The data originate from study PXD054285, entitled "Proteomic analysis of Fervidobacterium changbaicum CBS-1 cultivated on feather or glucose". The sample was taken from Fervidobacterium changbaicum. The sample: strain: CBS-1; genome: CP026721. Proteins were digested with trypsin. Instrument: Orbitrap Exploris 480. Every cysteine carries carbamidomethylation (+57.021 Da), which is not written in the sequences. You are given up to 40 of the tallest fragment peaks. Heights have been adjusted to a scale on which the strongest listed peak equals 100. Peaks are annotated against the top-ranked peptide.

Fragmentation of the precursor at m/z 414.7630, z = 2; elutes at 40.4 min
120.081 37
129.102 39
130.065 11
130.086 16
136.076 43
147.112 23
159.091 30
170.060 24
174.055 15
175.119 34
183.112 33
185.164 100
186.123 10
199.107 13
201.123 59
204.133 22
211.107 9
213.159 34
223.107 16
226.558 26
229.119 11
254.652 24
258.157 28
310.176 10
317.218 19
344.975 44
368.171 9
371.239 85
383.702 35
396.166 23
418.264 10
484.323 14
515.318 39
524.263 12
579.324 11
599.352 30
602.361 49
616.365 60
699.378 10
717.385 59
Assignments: 147.112 [y1 +K] | 204.133 [y2 +G] | 317.218 [y3 +L] | 418.264 [y4 +T] | 515.318 [y5 +P] | 616.365 [y6 +T] | 213.159 [b2 +LV] | 129.102 [y1-H2O] | 130.086 [y1-NH3] | 186.123 [y2-H2O] | 201.123 [y4-NH3²⁺] | 185.164 [a2]
Sequences that fit:
#1 LVTPTLGK | 0.99
Precursor mass error: -0.2 ppm | Bonds covered: 6 of 7 | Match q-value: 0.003 | From protein: Protein translocase subunit SecD (secD, A0ABX5QSF9) | Peptide ends: one end was not made by the enzyme